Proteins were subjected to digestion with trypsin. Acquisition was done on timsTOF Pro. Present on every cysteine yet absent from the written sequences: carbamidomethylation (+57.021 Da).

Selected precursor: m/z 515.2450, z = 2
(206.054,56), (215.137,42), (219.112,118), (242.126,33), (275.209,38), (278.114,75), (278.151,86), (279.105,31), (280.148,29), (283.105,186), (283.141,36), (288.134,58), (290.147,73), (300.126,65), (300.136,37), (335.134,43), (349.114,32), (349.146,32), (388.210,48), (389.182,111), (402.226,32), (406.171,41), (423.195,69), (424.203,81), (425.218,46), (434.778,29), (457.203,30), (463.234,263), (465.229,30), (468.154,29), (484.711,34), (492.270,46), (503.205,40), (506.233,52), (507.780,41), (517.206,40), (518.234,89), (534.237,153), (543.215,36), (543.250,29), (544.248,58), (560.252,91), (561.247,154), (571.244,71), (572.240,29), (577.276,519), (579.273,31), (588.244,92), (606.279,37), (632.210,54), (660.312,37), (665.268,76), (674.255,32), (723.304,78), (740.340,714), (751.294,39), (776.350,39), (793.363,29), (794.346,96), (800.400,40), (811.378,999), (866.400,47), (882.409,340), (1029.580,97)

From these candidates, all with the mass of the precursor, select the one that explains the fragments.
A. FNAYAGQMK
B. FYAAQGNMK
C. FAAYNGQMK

C, namely FAAYNGQMK. Per candidate, the matched b and y ions number 3 for A, 3 for B and 8 for C.

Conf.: 99%
Labelled peaks:
mz,ion
278.151,y2
463.234,y4
577.276,y5
740.340,y6
811.378,y7
882.409,y8
219.112,b2
290.147,b3
389.182,y3-17
560.252,y5-17
723.304,y6-17
794.346,y7-17
506.233,parent-18^2
278.114,YN internal
335.134,YNG internal
406.171,AYNG internal